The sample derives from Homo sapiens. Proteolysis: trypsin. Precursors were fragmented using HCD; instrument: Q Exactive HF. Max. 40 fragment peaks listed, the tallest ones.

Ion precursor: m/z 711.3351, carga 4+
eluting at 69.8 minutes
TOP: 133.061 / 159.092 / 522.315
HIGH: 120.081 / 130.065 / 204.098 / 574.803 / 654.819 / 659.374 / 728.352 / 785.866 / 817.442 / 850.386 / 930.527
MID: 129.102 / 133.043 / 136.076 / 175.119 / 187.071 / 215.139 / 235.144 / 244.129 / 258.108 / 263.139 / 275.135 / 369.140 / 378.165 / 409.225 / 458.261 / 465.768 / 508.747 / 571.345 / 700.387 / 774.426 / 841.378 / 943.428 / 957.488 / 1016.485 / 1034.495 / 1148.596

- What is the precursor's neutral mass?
  2841.311 Da, found by subtracting 1.00728 from the m/z and multiplying the difference by 4.

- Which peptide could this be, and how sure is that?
  #1 DKTLIEEQWEDFC(+57.02)SMLGTHPHLR (very likely)

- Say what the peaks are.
  imm F 120.08, imm C(cam) 133.04, imm W 159.09, y1 175.12, internal TL 215.14, b2 244.13, internal EQ 258.11, y7++ 409.23, b4 458.26, y8++ 465.77, y4 522.32, b5 571.35, y10++ 574.80, y11++ 654.82, y5 659.37, b6 700.39, y12++ 728.35, y13++ 785.87, y7 817.44, y14-H2O++ 841.38, y14++ 850.39, y8 930.53, y15++ 943.43, b8 957.49, y10 1148.60

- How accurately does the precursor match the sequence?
  Error in ppm: -3.6 (calculated m/z 711.3376).

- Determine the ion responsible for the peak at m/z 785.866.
  The peak at m/z 785.866 belongs to y13++, i.e. the last 13 residues (DFCSMLGTHPHLR), charge 2+.

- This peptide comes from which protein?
  NACHT, LRR and PYD domains-containing protein 5 (NLRP5, P59047), residues 762 to 784.